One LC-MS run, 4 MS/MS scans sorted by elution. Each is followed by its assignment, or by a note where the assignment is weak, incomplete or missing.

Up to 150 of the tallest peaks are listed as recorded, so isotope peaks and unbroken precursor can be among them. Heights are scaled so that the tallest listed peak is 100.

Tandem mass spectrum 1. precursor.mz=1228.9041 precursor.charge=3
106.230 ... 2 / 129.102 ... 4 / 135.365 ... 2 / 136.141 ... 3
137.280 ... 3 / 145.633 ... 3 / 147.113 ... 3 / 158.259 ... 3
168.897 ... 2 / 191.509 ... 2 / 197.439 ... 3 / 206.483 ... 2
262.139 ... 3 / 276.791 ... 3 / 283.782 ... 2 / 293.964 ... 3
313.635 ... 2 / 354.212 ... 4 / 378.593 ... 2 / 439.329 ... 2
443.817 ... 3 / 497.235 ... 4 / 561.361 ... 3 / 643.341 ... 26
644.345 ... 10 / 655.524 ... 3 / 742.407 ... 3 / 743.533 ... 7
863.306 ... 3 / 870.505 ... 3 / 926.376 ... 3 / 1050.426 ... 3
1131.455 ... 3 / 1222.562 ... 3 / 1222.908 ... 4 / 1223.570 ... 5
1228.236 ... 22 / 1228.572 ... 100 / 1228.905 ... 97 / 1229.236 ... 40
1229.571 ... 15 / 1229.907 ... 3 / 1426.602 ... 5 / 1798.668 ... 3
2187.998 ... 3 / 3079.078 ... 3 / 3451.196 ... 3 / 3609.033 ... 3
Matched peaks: 643.341 (y6) | 644.345 (y6 isotope) | 1426.602 (b14) | 497.235 (int(PGNID)) | 129.102 (y1-H2O) | 870.505 (y8) | 742.407 (y7) | 147.113 (y1) | 262.139 (y2) | 926.376 (b9)
Peptide candidates:
1. C[+71.0371]GGVQHTGDNLTGDGAGDDEQIM[+15.9949]IDLDKVPGNIDK, probability 60%
2. something else, probability 40%

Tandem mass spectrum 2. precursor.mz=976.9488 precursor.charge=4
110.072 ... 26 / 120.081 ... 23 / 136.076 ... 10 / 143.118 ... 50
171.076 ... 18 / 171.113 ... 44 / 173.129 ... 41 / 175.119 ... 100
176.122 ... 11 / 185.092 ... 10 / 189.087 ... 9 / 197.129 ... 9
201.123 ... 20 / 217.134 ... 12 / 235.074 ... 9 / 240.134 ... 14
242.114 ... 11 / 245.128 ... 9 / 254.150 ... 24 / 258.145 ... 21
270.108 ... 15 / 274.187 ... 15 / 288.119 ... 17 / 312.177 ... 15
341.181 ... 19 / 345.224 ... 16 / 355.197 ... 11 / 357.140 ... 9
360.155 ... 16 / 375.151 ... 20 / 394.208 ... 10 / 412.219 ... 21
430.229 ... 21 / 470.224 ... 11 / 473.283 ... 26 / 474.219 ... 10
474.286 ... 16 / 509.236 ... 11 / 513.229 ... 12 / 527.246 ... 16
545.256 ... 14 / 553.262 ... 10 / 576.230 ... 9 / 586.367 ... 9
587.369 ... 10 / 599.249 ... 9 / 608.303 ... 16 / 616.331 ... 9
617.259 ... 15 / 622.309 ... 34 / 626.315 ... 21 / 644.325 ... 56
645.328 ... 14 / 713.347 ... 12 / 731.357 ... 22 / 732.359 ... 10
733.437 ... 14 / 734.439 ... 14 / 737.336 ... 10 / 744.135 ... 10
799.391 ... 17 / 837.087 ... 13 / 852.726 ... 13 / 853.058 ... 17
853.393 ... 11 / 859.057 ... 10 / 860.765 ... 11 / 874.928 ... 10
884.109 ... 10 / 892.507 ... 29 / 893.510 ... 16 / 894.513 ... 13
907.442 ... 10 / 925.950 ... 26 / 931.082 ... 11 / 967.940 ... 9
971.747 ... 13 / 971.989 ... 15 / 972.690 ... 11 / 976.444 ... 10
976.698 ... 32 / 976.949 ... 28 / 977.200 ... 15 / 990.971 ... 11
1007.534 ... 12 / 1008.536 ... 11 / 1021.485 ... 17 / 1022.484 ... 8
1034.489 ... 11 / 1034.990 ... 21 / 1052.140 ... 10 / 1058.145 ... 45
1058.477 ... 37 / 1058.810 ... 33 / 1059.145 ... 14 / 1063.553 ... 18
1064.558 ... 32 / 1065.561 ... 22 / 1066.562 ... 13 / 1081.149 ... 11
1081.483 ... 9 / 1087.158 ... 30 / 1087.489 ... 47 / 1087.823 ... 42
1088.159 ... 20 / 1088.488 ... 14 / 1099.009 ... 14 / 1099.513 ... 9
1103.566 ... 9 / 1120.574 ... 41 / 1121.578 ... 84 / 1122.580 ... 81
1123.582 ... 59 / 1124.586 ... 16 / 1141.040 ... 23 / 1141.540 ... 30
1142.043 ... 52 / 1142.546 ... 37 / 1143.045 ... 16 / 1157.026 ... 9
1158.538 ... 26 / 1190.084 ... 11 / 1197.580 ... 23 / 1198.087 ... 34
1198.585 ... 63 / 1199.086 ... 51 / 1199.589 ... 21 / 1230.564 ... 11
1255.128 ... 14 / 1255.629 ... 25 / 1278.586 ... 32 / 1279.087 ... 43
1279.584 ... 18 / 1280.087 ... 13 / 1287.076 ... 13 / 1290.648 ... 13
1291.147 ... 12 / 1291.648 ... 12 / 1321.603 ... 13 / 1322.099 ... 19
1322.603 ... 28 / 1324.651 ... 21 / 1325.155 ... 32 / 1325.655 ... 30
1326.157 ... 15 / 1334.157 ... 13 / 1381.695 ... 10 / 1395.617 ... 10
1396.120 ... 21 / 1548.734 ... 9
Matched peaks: 175.119 (y1) | 644.325 (b7) | 143.118 (a2) | 171.113 (b2) | 622.309 (y4) | 976.949 (precursor 4+) | 110.072 (H immonium) | 120.081 (F immonium) | 731.357 (b8) | 412.219 (b5-H2O) | 430.229 (b5) | 626.315 (b7-H2O) | 258.145 (b3) | 375.151 (int(STAD)) | 341.181 (b4-H2O) | 288.119 (int(TAD)) | 527.246 (b6-H2O) | 360.155 (int(PFD)) | 312.177 (y2) | 977.200 (precursor 4+ isotope) | 270.108 (int(TAD-H2O)) | 545.256 (b6) | 645.328 (b7 isotope) | 240.134 (b3-H2O) | 713.347 (b8-H2O) | 176.122 (y1 isotope) | 972.690 (precursor-NH3 4+) | 737.336 (y5) | 907.442 (y7) | 732.359 (b8 isotope) | 136.076 (Y immonium) | 576.230 (int(PFDES)) | 616.331 (a7)
Peptide candidates:
1. GLSTADVSPNGIM(ox)SPFDESM(ox)TSLNLYHTGIDFYHR, probability 90%
Intensity explained: 24%

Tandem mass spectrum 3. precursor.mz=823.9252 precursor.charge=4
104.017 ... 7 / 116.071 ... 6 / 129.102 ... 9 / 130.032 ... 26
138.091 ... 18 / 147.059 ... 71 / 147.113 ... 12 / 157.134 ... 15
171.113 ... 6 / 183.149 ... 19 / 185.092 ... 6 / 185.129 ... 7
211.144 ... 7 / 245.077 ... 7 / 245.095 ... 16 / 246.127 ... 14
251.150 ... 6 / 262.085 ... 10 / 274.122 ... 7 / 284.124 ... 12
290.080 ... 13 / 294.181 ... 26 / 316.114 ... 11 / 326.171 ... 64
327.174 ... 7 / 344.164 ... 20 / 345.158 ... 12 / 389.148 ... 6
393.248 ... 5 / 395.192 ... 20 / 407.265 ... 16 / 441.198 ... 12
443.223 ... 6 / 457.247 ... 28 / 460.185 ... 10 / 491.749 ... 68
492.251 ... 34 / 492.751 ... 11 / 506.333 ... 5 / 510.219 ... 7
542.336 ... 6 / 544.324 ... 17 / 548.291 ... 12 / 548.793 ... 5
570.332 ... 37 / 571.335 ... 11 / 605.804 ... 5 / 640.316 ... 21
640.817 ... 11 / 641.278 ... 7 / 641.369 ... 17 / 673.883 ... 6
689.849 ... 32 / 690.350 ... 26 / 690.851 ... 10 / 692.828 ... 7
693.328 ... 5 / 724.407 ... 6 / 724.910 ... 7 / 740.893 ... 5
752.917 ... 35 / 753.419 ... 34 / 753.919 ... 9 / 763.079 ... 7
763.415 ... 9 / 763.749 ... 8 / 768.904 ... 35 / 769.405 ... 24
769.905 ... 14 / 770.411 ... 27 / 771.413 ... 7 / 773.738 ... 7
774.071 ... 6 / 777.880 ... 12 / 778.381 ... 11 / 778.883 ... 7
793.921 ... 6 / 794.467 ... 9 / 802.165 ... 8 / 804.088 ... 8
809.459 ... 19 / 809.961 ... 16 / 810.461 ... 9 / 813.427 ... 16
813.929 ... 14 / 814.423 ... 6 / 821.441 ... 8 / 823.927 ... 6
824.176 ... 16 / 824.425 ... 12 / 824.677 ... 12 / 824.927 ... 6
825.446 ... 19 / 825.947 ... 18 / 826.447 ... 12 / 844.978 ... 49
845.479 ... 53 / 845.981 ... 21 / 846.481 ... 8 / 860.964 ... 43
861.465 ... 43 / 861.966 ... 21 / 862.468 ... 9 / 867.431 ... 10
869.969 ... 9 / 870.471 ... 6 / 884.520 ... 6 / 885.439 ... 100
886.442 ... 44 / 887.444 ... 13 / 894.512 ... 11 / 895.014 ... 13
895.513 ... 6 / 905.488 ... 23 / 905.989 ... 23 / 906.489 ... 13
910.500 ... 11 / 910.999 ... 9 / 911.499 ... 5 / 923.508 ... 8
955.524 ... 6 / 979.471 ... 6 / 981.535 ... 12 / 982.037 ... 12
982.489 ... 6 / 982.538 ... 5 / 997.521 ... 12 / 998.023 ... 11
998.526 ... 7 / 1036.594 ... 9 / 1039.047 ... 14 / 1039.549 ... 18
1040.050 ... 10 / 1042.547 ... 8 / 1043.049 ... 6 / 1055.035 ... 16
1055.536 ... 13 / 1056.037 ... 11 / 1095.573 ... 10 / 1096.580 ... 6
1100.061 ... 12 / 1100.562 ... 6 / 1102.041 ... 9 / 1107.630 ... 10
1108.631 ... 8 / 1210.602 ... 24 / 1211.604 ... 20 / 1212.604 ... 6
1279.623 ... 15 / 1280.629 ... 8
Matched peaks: 1210.602 (y10) | 640.316 (y11-H2O 2+) | 1211.604 (y10 isotope) | 1279.623 (y11-H2O) | 147.113 (y1) | 981.535 (b9) | 548.291 (y9 2+) | 640.817 (y11-H2O 2+ isotope) | 1095.573 (y9) | 129.102 (y1-H2O) | 1280.629 (y11-H2O isotope) | 510.219 (b5-NH3) | 1212.604 (y10 2nd isotope) | 979.471 (y17 2+) | 1096.580 (y9 isotope) | 548.793 (y9 2+ isotope) | 605.804 (y10 2+) | 982.538 (b9 isotope)
Peptide candidates:
1. [-17.0265]-QSKEALIEVLIAGDIDMVSSDHSPC[+71.0371]RPSLK, probability 35%
2. something else, probability 65%

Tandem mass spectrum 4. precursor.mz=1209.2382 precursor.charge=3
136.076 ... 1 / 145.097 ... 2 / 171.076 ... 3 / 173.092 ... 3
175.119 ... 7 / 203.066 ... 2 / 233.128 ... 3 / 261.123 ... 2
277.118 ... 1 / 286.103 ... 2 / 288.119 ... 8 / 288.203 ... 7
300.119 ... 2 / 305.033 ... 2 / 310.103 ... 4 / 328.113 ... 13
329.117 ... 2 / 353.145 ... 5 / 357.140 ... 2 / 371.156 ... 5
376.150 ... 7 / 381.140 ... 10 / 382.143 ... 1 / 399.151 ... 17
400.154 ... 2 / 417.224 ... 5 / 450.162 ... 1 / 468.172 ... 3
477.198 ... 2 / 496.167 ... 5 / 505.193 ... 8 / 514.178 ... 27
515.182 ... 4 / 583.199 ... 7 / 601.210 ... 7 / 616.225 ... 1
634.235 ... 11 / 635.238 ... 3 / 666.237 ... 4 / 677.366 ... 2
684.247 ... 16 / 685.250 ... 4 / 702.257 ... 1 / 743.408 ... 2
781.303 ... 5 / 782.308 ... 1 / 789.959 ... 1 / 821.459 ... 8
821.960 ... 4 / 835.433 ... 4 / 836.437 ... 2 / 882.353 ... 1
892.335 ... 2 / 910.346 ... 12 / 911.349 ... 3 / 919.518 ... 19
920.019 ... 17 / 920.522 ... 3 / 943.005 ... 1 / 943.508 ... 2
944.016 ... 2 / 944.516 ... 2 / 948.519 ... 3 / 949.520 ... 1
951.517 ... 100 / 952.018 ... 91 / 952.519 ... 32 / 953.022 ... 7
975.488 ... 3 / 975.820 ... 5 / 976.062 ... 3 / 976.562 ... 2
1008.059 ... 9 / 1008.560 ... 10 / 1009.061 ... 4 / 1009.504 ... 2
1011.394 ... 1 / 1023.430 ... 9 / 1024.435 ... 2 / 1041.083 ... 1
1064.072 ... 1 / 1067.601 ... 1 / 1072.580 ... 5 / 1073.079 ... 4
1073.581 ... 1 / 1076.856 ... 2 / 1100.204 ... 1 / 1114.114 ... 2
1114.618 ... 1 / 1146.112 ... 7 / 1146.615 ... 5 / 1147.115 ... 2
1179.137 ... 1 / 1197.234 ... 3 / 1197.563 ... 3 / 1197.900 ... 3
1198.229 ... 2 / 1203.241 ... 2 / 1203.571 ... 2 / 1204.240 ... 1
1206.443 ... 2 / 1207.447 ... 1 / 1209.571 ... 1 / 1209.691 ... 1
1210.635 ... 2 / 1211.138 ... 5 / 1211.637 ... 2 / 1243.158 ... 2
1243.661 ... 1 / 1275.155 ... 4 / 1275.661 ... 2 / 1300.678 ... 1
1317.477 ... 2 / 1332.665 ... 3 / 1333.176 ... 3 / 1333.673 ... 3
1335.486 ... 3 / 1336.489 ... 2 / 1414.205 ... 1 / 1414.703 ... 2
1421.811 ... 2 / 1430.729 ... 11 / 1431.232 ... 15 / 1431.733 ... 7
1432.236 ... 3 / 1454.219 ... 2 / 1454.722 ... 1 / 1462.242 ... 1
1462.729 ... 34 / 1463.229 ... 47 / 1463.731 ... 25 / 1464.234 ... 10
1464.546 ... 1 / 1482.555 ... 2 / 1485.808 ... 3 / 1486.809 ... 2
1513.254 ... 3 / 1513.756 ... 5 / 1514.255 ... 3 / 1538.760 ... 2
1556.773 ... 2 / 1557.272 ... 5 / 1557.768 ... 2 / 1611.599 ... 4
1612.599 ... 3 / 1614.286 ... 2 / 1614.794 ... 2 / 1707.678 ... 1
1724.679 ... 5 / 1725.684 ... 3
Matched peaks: 951.517 (y16 2+) | 952.018 (y16 2+ isotope) | 1463.229 (y24 2+ isotope) | 1462.729 (y24 2+) | 952.519 (y16 2+ 2nd isotope) | 514.178 (b5) | 1463.731 (y24 2+ 2nd isotope) | 919.518 (y16-CH4SO 2+) | 920.019 (y16-CH4SO 2+ isotope) | 399.151 (b4) | 684.247 (b7-H2O) | 1431.232 (y24-CH4SO 2+ isotope) | 328.113 (b3) | 1430.729 (y24-CH4SO 2+) | 634.235 (int(PYDEE)) | 381.140 (b4-H2O) | 1008.560 (y17 2+ isotope) | 1464.234 (y24 2+ 3rd isotope) | 1008.059 (y17 2+) | 505.193 (int(PYDE)) | 821.459 (y14 2+) | 288.119 (int(DTA)) | 288.203 (y2) | 1431.733 (y24-CH4SO 2+ 2nd isotope) | 601.210 (b6) | 175.119 (y1) | 583.199 (b6-H2O) | 1146.112 (y19 2+) | 376.150 (int(PYD)) | 953.022 (y16 2+ 3rd isotope) | 371.156 (a4) | 1146.615 (y19 2+ isotope) | 1724.679 (b15) | 417.224 (int(PYR)) | 781.303 (b8-H2O) | 496.167 (b5-H2O) | 1513.756 (y25 2+ isotope) | 1557.272 (y26 2+ isotope) | 1072.580 (y18 2+) | 685.250 (b7-H2O isotope) | 835.433 (y7) | 1611.599 (b14) | 515.182 (b5 isotope) | 821.960 (y14 2+ isotope) | 1009.061 (y17 2+ 2nd isotope) | 1275.155 (y21 2+) | 310.103 (b3-H2O) | 1073.079 (y18 2+ isotope) | 233.128 (int(PY-CO)) | 920.522 (y16-CH4SO 2+ 2nd isotope) | 1333.176 (y22 2+ isotope) | 976.062 (y17-CH4SO 2+) | 1332.665 (y22 2+) | 1725.684 (b15 isotope) | 948.519 (y8) | 1335.486 (b12) | 1333.673 (y22 2+ 2nd isotope) | 1485.808 (y13) | 1612.599 (b14 isotope) | 1513.254 (y25 2+) | 1514.255 (y25 2+ 2nd isotope) | 173.092 (int(TA)) | 635.238 (int(PYDEE) isotope) | 1432.236 (y24-CH4SO 2+ 3rd isotope) | 1275.661 (y21 2+ isotope) | 943.508 (y16-NH3 2+ isotope) | 477.198 (int(TPYD)) | 261.123 (int(PY)) | 976.562 (y17-CH4SO 2+ isotope) | 400.154 (b4 isotope) | 1421.811 (y13-CH4SO) | 944.016 (y16-NH3 2+ 2nd isotope) | 743.408 (y13 2+) | 1556.773 (y26 2+) | 1414.703 (y23 2+ isotope) | 203.066 (int(DS)) | 1206.443 (b11) | 1482.555 (b13) | 1557.768 (y26 2+ 2nd isotope) | 1114.114 (y19-CH4SO 2+) | 836.437 (y7 isotope) | 1614.794 (y27 2+ isotope) | 1203.241 (precursor-H2O 3+) | 1486.809 (y13 isotope) | 677.366 (y5) | 145.097 (int(TA-CO)) | 1147.115 (y19 2+ 2nd isotope) | 300.119 (a3) | 1317.477 (b12-H2O) | 1243.158 (y21-CH4SO 2+) | 1336.489 (b12 isotope) | 1614.286 (y27 2+) | 329.117 (b3 isotope) | 1203.571 (precursor-H2O 3+ isotope) | 944.516 (y16-NH3 2+ 3rd isotope) | 702.257 (b7) | 949.520 (y8 isotope) | 136.076 (Y immonium) | 1064.072 (y18-NH3 2+) | 1300.678 (y22-CH4SO 2+) | 1414.205 (y23 2+) | 1100.204 (y28 3+) | 277.118 (int(EF)) | 782.308 (b8-H2O isotope) | 1243.661 (y21-CH4SO 2+ isotope) | 943.005 (y16-NH3 2+) | 1073.581 (y18 2+ 2nd isotope) | 382.143 (b4-H2O isotope) | 1464.546 (b13-H2O) | 1207.447 (b11 isotope) | 1114.618 (y19-CH4SO 2+ isotope)
Peptide candidates:
1. (pyro)-QDTADSTPYDEEFEIPYRPNLNVISALM(ox)EIR, probability 99%
Intensity explained: 89%

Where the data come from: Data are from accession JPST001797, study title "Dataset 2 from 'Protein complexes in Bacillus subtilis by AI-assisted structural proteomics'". The origin of the sample is Bacillus subtilis subsp. subtilis str. 168. The digest was prepared with trypsin. Measurements were performed with Q Exactive HF as the instrument.